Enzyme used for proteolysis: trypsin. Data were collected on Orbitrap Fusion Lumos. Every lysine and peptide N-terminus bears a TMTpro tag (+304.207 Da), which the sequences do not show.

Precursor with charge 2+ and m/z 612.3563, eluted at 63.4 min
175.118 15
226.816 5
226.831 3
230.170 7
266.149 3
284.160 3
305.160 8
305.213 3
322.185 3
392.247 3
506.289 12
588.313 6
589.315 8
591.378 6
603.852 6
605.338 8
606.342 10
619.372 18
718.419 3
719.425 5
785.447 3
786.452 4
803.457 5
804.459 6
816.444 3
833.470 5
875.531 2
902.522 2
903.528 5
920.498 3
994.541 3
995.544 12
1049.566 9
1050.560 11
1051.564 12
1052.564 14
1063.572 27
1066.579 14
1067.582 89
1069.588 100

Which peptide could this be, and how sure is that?
SNLPSVFR
Certainty: 0.99
Lower-ranked matches: none

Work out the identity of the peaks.
175.12 -> y1+; 266.15 -> int PSV-H2O; 284.16 -> int PSV; 305.16 -> y2-NH3+; 305.21 -> tag ion; 322.19 -> y2+; 392.25 -> b1+; 506.29 -> b2+; 588.31 -> y5-NH3+; 591.38 -> a3+; 605.34 -> y5+; 619.37 -> b3+; 718.42 -> y6+; 785.45 -> b5-H2O+; 803.46 -> b5+; 902.52 -> b6+

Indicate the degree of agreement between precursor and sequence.
A theoretical m/z of 612.3570 puts the error at -1.2 ppm.

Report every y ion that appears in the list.
y1, y2, y5 and y6.

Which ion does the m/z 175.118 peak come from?
m/z 175.118 is identified as y1+, representing the last residue (R), charge 1+.

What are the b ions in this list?
b1, b2, b3, b5 and b6.